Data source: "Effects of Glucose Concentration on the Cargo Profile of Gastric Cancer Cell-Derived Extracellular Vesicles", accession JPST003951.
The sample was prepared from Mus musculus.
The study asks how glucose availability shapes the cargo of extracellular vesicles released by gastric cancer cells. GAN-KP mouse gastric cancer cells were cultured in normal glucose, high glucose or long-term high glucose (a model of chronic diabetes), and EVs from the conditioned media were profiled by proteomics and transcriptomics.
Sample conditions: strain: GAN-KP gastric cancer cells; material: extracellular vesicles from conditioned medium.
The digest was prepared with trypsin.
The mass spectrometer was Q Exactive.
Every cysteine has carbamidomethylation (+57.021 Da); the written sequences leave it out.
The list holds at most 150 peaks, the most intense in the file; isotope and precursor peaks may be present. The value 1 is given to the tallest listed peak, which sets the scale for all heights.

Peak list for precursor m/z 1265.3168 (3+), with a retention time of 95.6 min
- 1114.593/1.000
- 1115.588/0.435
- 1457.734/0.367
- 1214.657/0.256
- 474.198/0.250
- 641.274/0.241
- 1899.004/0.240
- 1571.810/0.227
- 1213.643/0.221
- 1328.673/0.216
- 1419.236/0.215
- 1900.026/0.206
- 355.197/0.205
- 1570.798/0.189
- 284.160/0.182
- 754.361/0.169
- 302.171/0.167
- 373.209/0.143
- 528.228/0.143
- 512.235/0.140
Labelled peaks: b(3)-H2O 284.160; b(3) 302.171; b(4)-H2O 355.197; b(4) 373.209; internal-TAWD 474.198; internal-PLDGE 512.235; internal-PLDGEE 641.274; y(9) 1114.593; y(9) 13C 1115.588; y(10) 1213.643; y(10) 13C 1214.657; y(11) 1328.673; y(12) 1457.734; y(13) 1570.798; y(13) 13C 1571.810
Call: TVTAWDTAIAPLDGEELIVEVLEDVPLTMHNFVR
Certainty: weak
Measured neutral mass: 3792.929 Da